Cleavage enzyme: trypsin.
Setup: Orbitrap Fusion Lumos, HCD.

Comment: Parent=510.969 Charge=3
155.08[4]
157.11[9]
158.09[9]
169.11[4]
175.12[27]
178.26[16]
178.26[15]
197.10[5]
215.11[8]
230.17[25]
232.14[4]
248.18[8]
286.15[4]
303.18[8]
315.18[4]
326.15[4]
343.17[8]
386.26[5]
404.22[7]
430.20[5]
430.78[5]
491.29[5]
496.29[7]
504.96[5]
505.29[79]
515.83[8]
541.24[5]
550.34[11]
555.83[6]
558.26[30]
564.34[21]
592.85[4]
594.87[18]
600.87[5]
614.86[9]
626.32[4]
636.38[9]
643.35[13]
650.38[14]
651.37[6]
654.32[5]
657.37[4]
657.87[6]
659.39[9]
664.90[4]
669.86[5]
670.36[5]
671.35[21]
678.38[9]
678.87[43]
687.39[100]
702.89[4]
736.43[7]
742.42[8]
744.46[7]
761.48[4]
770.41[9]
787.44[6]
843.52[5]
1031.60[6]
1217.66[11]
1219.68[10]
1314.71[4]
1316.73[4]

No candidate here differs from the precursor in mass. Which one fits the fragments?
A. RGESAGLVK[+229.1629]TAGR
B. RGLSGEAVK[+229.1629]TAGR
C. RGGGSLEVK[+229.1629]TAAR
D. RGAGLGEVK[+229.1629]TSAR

Answer: A

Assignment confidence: 0.99
Ions assigned: precursor-NH3+++ = 505.29 | b6 = 558.26 | y1 = 175.12 | tag ion = 230.17 | b9++ = 564.34 | b7 = 671.35 | y10++ = 594.87 | b11++ = 650.38 | a7 = 643.35 | y1-H2O = 157.11 | b10++ = 614.86 | y11++ = 659.39 | b8 = 770.41 | y1-NH3 = 158.09 | a8 = 742.42 | y2-NH3 = 215.11 | y8++ = 515.83 | b3 = 343.17 | y3 = 303.18 | y5-NH3 = 744.46 | y4 = 404.22 | b9-NH3++ = 555.83 | precursor-H2O+++ = 504.96 | b6-NH3 = 541.24 | b7-NH3 = 654.32 | b2-NH3 = 197.10 | b4 = 430.20 | y6++ = 430.78 | y6-NH3 = 843.52 | b3-NH3 = 326.15 | a3 = 315.18 | y2 = 232.14 | y3-NH3 = 286.15 | y5 = 761.48